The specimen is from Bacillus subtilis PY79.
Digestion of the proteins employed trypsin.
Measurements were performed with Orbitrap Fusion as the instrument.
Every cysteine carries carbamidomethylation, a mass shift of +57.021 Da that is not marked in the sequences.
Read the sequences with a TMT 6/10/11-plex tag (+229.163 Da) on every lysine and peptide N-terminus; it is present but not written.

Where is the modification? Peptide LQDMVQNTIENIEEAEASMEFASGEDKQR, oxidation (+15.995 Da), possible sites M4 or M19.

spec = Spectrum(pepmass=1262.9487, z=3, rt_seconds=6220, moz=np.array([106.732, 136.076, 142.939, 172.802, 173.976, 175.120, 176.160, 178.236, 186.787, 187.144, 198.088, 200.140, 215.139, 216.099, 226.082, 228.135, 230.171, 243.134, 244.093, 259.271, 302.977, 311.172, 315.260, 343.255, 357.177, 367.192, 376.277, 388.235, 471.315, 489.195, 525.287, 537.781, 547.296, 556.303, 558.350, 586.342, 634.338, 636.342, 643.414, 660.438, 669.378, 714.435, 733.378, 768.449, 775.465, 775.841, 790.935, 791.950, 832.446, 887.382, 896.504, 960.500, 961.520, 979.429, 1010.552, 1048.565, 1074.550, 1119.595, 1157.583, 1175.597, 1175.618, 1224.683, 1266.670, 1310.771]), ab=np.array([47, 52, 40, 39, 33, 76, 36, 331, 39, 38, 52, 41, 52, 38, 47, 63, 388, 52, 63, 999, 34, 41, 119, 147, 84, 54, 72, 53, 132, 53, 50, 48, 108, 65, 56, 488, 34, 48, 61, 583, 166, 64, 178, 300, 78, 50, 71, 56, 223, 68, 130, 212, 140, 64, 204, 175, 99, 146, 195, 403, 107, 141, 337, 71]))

The modification is assigned to M4: LQDM[Oxidation]VQNTIENIEEAEASMEFASGEDKQR. Evidence: b5 at 832.446, b6 at 960.500 and b8 at 1175.597. Fits M4. Does not fit M19.

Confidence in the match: near certain
Peak labels: 175.120: y1, 187.144: internal TI-28, 198.088: internal NT-18, 200.140: internal VQ-28, 215.139: internal TI, 216.099: internal NT, 228.135: internal VQ, 230.171: intact tag, 243.134: internal IE, 244.093: internal QD, 315.260: a1, 343.255: b1, 357.177: internal IEN, 388.235: y4^2, 471.315: b2, 558.350: a3, 586.342: b3, 643.414: y3-17, 660.438: y3, 669.378: b4-64, 733.378: b4, 768.449: b5-64, 775.465: y4, 832.446: b5, 896.504: b6-64, 960.500: b6, 1010.552: b7-64, 1048.565: y7, 1074.550: b7, 1119.595: y8, 1157.583: b8-18, 1175.597: b8, 1224.683: b9-64, 1266.670: y9